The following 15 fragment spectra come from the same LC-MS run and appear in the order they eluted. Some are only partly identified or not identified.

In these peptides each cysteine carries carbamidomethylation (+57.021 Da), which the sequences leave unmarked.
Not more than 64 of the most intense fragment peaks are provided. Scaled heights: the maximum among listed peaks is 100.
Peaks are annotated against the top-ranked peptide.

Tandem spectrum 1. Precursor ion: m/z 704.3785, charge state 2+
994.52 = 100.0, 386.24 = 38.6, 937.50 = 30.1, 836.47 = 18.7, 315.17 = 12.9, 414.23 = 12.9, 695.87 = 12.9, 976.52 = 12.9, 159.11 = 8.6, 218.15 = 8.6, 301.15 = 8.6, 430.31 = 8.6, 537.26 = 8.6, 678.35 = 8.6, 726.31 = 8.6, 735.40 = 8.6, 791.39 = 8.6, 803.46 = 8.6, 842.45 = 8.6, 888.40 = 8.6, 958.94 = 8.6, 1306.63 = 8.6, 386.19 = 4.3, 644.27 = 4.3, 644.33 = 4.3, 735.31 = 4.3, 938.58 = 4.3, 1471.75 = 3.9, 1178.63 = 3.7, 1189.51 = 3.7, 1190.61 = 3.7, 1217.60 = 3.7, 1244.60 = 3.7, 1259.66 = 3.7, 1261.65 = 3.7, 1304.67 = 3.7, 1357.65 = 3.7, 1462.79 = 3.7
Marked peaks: 218.15 = y2 +AK; 430.31 = y4 +VL; 937.50 = y9; 994.52 = y10 +G; 315.17 = b3 +LSN; 1190.61 = b12; 1261.65 = b13 +A; 976.52 = y10-H2O; 1244.60 = b13-NH3; 695.87 = parent-NH3^2
Likeliest peptide: LSNVGTGSFDVLAK
Probability: 90%
Elemental formula: C62H102N16O21

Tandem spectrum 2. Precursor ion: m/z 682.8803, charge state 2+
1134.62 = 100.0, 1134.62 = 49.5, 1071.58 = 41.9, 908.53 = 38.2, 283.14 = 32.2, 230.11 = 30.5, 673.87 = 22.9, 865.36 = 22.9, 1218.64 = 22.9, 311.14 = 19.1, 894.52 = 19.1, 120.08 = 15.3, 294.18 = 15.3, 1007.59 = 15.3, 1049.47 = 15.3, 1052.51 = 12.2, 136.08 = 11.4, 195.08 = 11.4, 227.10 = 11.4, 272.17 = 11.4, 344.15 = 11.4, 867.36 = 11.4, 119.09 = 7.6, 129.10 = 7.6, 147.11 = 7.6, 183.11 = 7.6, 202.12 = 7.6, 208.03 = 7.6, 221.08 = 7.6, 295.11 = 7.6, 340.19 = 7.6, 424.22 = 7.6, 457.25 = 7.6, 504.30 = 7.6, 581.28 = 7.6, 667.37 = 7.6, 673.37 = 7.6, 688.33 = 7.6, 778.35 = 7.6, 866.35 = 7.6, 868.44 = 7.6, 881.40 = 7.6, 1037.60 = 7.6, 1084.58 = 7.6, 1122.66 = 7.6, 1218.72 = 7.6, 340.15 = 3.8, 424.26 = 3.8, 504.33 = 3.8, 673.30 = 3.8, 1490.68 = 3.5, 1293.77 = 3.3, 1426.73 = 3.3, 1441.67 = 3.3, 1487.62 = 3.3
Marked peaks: 147.11 = y1 +K; 294.18 = y2 +F; 457.25 = y3 +Y; 894.52 = y7; 1007.59 = y8 +L; 504.30 = y8^2; 908.53 = b8; 1071.58 = b9 +Y; 1218.64 = b10 +F; 340.15 = b3-H2O; 673.87 = parent-H2O^2; 424.22 = int IYF; 120.08 = imm(F); 136.08 = imm(Y)
Likeliest peptide: ELDLARPIYFK
Probability: 95%
Elemental formula: C65H101N15O17

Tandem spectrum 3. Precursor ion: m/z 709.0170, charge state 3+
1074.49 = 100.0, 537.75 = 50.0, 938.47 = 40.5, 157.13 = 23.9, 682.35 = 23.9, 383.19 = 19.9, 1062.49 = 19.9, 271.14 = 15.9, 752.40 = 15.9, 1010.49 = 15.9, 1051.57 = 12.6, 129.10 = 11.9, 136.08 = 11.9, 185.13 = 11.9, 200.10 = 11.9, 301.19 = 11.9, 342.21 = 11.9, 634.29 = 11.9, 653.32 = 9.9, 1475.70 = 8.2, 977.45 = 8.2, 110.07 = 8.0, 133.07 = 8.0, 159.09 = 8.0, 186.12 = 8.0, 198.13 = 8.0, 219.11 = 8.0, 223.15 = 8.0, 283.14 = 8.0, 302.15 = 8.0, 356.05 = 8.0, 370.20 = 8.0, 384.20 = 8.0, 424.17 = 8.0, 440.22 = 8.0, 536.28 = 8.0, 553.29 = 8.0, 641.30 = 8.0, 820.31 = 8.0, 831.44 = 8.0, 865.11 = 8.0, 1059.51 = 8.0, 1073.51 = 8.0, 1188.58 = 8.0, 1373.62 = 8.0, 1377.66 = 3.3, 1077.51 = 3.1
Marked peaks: 301.19 = y3 +PGK; 634.29 = y6 +GM[+15.9949]E; 977.45 = y10; 1074.49 = y11 +P; 537.75 = y11^2; 200.10 = b3 +AGA; 370.20 = b5 +VA; 653.32 = b8 +PAD; 752.40 = b9 +V; 938.47 = b10 +W; 1051.57 = b11 +I; 1010.49 = y11-CH4SO; 342.21 = a5; 383.19 = int PADV; 159.09 = imm(W)
Likeliest peptide: AGAVAPADVWIPAGNTGM[+15.9949]EPGK
Probability: 90%
Elemental formula: C93H145N25O30S

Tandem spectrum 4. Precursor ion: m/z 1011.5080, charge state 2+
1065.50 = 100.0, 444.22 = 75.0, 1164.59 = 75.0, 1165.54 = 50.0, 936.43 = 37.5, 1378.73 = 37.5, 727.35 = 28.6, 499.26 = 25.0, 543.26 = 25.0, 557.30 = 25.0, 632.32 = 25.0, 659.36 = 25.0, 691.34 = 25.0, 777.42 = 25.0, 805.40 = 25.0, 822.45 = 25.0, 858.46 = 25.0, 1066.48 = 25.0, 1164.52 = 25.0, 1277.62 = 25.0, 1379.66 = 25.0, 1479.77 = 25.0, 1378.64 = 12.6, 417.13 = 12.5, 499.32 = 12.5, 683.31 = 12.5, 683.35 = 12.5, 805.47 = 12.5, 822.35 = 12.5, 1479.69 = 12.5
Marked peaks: 444.22 = y4; 557.30 = y5 +L; 936.43 = y8 +SYE; 1065.50 = y9 +E; 1277.62 = y11 +LV; 858.46 = b8; 727.35 = b7-H2O
Likeliest peptide: LAQETTTLVESYELPDGR
Probability: 90%
Elemental formula: C87H140N22O33

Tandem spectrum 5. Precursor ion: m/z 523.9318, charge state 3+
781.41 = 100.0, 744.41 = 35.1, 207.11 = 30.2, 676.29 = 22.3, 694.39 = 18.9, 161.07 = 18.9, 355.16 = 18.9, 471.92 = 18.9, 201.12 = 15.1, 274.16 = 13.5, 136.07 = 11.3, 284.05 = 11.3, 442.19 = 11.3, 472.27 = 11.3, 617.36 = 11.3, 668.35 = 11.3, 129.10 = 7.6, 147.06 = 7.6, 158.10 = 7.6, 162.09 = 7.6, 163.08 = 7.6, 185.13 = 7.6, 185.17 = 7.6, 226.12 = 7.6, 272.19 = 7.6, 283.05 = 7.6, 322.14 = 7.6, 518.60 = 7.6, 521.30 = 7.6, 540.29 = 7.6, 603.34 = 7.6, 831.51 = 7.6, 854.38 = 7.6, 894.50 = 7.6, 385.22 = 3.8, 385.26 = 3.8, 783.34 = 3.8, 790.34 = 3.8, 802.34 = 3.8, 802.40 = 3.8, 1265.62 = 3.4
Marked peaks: 694.39 = y6; 781.41 = y7 +S; 894.50 = y8 +I; 668.35 = y12^2; 322.14 = b3 +SFS; 676.29 = b6 +PQE; 207.11 = a2; 355.16 = int PQE; 442.19 = int SPQE
Likeliest peptide: SFSPQEISSM[+15.9949]VLTK
Probability: 90%
Elemental formula: C68H112N16O24S

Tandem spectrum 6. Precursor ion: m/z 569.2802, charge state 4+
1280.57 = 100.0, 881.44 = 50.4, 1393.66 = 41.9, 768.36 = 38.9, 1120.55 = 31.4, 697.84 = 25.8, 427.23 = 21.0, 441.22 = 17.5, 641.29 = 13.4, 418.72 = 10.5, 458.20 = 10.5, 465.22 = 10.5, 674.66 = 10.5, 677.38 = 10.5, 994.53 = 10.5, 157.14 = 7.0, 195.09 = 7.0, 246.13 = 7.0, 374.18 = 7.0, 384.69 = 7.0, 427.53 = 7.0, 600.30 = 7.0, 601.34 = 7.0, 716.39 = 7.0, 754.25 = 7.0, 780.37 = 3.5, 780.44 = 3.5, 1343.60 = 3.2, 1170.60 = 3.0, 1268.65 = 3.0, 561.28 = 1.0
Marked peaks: 1120.55 = y9; 374.18 = y9^3; 1280.57 = y10 +C; 427.53 = y10^3; 1393.66 = y11 +L; 465.22 = y11^3; 768.36 = b7; 384.69 = b7^2; 881.44 = b8 +I; 441.22 = b8^2; 994.53 = b9 +L
Likeliest peptide: GPVRENDILCLMESEREAR
Probability: 60%

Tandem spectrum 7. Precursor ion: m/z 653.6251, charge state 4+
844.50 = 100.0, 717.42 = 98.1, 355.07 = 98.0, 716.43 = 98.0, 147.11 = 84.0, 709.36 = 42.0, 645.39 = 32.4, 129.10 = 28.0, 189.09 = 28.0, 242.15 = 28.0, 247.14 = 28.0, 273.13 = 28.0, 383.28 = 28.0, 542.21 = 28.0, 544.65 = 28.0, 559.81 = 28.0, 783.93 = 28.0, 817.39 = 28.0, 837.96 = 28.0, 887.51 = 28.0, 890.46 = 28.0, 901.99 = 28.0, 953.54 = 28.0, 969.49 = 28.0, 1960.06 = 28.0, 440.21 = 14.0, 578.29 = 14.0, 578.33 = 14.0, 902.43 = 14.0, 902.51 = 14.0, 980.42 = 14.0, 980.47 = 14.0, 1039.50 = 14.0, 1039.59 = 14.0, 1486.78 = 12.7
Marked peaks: 147.11 = y1 +K; 645.39 = y6; 716.43 = y7 +A; 844.50 = y8 +Q; 383.28 = b3 +RII; 129.10 = y1-H2O; 578.33 = y12-NH3^2; 783.93 = b16-NH3^2
Likeliest peptide: RIIKEEGILVGGSSGSALQAALQVSK
Probability: 60%

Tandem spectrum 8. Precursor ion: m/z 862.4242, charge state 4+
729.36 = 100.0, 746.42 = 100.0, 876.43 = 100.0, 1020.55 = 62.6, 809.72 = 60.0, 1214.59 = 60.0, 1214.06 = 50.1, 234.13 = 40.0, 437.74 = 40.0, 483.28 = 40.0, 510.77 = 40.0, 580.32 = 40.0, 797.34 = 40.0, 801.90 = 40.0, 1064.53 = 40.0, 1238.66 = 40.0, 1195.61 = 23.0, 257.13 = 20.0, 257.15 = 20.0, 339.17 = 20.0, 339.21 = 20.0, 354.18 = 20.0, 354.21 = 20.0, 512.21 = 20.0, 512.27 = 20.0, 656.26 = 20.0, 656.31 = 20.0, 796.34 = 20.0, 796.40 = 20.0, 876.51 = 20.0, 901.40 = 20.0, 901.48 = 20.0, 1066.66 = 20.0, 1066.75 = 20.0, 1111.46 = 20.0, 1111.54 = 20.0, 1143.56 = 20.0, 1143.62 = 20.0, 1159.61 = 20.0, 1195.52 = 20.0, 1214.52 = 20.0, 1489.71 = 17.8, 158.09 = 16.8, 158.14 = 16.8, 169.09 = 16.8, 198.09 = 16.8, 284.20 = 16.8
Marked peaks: 729.36 = y7; 876.43 = y8 +F; 1214.06 = y23^2; 809.72 = y23^3; 483.28 = b5; 339.21 = b7^2 +PP; 1020.55 = b10 +SQQ; 510.77 = b10^2; 746.42 = b8-H2O; 437.74 = b9-H2O^2; 257.13 = int QQ; 354.18 = int QQP
Likeliest peptide: SGKPLPPSQQPPAQPQQKGDDANGFFGGFFSSK
Probability: 60%

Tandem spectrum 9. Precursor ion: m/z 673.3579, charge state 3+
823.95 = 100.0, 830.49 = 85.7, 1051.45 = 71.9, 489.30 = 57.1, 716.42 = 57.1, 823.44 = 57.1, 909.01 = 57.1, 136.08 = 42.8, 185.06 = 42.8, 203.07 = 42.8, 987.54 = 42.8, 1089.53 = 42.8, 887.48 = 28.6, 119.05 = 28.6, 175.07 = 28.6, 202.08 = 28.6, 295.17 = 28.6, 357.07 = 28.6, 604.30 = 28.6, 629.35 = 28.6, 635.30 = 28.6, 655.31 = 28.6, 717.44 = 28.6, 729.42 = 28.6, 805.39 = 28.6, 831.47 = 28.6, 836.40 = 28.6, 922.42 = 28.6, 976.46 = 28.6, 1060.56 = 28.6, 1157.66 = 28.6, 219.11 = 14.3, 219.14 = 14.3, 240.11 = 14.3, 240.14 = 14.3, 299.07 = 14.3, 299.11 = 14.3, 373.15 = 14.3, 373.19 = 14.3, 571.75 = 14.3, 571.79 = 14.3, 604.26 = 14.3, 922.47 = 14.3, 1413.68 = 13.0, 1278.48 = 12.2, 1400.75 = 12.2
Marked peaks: 489.30 = y5; 716.42 = y7 +NL; 830.49 = y8 +N; 1157.66 = y11 +DLV; 729.42 = y14^2 +TKA; 823.44 = y16^2 +GM; 976.46 = b10; 1089.53 = b11 +L
Likeliest peptide: DSGIGMTKADLVNNLGTIAK
Probability: 90%
Elemental formula: C85H148N24O30S

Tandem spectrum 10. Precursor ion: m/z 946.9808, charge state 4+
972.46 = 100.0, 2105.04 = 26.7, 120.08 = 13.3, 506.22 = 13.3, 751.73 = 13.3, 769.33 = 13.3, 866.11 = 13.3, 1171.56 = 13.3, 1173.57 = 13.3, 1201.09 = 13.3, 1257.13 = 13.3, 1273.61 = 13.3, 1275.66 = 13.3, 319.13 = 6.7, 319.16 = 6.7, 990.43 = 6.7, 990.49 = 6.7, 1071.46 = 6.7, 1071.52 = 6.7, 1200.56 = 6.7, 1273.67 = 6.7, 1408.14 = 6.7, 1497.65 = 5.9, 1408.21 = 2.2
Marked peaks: 319.16 = y3 +DGK; 972.46 = y8; 1071.52 = y9 +V; 1273.61 = y11 +TT; 2105.04 = b21; 769.33 = int PCPWLD
Likeliest peptide: KHTKPGLLSMANAGPNTNGSQFFITTVPCPWLDGK
Probability: 60%

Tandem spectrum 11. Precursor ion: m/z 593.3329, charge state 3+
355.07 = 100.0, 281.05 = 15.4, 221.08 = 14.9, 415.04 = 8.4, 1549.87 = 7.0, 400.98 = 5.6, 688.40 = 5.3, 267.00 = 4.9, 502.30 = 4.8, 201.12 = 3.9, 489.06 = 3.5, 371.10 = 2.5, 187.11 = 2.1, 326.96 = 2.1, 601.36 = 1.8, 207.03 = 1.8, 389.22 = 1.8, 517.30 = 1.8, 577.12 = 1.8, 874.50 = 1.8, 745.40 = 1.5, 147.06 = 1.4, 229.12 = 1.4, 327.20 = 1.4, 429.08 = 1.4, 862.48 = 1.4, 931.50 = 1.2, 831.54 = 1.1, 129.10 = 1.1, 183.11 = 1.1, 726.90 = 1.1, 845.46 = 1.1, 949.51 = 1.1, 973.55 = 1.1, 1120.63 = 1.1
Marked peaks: 389.22 = y3 +VDR; 502.30 = y4 +L; 601.36 = y5 +V; 688.40 = y6 +S; 874.50 = y8 +SV; 973.55 = y9 +V; 1120.63 = y10 +F; 726.90 = y13^2 +GFK; 1549.87 = y14 +P; 229.12 = b2 +EV; 201.12 = a2
Likeliest peptide: EVPGFKFVSVSVLVDR
Probability: 90%
Elemental formula: C83H132N20O23

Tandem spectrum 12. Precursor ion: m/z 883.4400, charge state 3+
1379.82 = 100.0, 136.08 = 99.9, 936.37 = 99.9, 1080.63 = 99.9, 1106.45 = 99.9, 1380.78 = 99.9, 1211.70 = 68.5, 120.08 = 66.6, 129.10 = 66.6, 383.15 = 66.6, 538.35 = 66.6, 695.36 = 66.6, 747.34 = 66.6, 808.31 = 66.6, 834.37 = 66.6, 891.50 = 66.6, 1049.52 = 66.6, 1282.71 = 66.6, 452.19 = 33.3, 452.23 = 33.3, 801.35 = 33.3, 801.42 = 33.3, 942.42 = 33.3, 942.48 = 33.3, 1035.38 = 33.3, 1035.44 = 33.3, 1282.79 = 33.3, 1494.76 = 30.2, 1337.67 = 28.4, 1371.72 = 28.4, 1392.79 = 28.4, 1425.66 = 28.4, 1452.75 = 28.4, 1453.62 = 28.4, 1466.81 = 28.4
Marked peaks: 538.35 = y4; 1080.63 = y9; 1282.71 = y11 +TT; 808.31 = b7; 936.37 = b8 +Q; 1035.44 = b9 +V; 452.19 = int HQDA; 120.08 = imm(F); 136.08 = imm(Y)
Likeliest peptide: [-17.0265]-QHQDANMQVAYPTTPANLFHLLR
Probability: 90%
Elemental formula: C118H178N34O34S

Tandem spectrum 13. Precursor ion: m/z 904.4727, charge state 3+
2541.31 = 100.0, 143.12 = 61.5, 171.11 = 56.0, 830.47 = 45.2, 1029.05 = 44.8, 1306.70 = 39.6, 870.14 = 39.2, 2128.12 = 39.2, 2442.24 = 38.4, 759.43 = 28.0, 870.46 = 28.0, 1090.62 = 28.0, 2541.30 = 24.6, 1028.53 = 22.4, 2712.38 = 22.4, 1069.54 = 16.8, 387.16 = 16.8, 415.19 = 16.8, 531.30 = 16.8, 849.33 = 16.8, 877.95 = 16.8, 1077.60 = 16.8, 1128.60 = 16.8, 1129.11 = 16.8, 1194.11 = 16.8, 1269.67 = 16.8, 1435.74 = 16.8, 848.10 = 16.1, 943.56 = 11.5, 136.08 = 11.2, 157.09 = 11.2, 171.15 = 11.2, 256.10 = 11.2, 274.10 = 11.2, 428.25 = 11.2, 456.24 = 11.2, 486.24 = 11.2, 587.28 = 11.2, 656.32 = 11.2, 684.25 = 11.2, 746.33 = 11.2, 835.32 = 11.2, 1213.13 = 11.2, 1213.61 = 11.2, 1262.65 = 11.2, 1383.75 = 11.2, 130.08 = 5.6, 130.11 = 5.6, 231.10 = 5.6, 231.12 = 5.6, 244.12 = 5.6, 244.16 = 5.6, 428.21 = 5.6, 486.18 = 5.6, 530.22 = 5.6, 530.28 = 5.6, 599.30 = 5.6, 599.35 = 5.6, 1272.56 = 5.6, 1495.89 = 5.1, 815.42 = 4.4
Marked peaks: 1069.54 = y8; 1269.67 = y10 +SL; 877.95 = y14^2; 1028.53 = y17^2 +LST; 1128.60 = y19^2 +EA; 2442.24 = y21 +GE; 2541.30 = y22 +V; 171.11 = b2 +AV; 456.24 = b5 +VGE; 656.32 = b7 +EA; 130.08 = y1-NH3; 1213.13 = y21-NH3^2; 1262.65 = y22-NH3^2; 143.12 = a2; 428.25 = a5
Likeliest peptide: AVVGEEALSTEDKLSLEFLEKFEK
Probability: 90%
Elemental formula: C122H195N27O42

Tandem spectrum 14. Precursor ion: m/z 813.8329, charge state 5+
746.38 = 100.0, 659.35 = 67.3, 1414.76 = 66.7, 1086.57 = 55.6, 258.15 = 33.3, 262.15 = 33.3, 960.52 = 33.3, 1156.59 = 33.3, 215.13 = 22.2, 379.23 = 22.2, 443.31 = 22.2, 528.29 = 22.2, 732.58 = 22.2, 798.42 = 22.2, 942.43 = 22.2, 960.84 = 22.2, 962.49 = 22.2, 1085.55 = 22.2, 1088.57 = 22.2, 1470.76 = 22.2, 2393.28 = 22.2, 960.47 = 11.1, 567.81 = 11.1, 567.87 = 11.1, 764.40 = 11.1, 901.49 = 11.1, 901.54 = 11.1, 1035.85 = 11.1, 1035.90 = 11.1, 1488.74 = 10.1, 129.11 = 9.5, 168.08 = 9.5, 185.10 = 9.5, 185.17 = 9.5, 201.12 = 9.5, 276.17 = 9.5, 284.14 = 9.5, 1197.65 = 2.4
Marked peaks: 659.35 = y6; 746.38 = y7 +S; 960.52 = y9 +TL; 1088.57 = y10 +Q; 1470.76 = b13; 2393.28 = b21; 798.42 = b21^3
Likeliest peptide: ASFLHPQFQTDVVKPLKIDDIIDQEVQTLSGGELQR
Probability: 60%

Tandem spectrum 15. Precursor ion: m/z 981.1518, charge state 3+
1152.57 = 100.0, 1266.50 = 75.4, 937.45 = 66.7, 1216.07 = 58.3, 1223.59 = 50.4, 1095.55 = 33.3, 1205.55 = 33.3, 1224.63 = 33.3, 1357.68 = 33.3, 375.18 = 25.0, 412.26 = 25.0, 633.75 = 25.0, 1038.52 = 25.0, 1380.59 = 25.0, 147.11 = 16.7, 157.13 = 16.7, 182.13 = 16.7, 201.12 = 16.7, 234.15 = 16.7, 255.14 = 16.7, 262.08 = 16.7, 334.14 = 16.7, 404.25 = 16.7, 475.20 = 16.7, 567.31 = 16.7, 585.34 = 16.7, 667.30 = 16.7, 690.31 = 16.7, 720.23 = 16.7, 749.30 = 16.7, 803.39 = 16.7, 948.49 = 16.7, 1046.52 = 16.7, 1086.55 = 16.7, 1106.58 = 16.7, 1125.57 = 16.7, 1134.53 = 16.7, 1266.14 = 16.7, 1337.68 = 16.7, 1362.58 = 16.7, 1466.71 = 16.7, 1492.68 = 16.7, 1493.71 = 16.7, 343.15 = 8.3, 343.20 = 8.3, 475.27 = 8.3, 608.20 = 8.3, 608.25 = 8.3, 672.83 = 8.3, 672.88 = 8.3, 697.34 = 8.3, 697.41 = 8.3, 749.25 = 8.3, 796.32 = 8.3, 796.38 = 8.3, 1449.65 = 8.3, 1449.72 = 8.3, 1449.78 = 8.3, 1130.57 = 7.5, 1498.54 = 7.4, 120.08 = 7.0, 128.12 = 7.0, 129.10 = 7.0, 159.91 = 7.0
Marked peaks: 147.11 = y1 +K; 404.25 = y4 +GIS; 937.45 = y9; 1038.52 = y10 +T; 1152.57 = y12 +GG; 1223.59 = y13 +A; 1449.78 = y15 +II; 262.08 = b2 +NM[+15.9949]; 1266.50 = b12; 1492.68 = b14 +IL; 1134.53 = y12-H2O; 1224.63 = y25-H2O^2; 1362.58 = b13-NH3; 334.14 = int GEF
Likeliest peptide: NM[+15.9949]ITGTSQADCAILIIAGGTGEFEAGISK
Probability: 90%
Elemental formula: C124H205N33O45S2

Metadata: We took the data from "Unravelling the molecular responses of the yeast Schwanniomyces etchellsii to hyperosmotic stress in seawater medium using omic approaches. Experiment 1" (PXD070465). The sample: organism: Schwanniomyces etchellsii; strain: CECT 11406; material: yeast cells. Digestion protease: trypsin. Spectra from TripleTOF 6600+.